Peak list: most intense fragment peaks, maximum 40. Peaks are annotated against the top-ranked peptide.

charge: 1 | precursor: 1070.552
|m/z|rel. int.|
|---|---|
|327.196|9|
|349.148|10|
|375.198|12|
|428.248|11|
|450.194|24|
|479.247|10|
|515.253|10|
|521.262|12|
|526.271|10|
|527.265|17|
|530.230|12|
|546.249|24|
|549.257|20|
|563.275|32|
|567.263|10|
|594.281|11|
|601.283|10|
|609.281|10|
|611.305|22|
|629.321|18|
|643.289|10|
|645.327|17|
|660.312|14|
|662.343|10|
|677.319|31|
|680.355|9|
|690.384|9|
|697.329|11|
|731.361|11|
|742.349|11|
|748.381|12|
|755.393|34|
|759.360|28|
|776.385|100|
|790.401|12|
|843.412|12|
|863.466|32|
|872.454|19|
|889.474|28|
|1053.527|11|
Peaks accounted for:
| m/z | ion |
|---|---|
| 643.29 | y5 |
| 843.41 | y7 +VT |
| 327.20 | b3 +VQV |
| 428.25 | b4 +T |
| 629.32 | b6 +SN |
| 776.39 | b7 +F |
| 889.47 | b8 +L |
| 611.31 | b6-H2O |
| 759.36 | b7-NH3 |
| 872.45 | b8-NH3 |
| 748.38 | a7 |
| 1053.53 | parent-NH3 |
| 349.15 | internal-SNF |
| 375.20 | internal-NFL |
| 450.19 | internal-TSNF |
Best match: VQVTSNFLY
ID confidence: 99%
Mods: none | Matched intensity: 46% | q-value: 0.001 | Protein match: AF4/FMR2 family member 4 (AFF4, Q9UHB7) | Location: 1097-1105 | Protein's organism: Homo sapiens | Observed mass: 1069.545 Da

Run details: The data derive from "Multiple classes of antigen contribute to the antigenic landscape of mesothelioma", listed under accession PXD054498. Sample: Homo sapiens. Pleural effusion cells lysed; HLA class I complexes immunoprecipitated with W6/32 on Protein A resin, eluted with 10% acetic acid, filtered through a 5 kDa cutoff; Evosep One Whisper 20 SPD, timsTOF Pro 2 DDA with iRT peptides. Sample details: material: pleural effusion cells; clinical group: epithelioid malignant pleural mesothelioma; extract: HLA class I peptides (W6/32 immunoprecipitation). The peptides were not produced by a protease digestion step. MS used: Bruker Daltonics timsTOF series.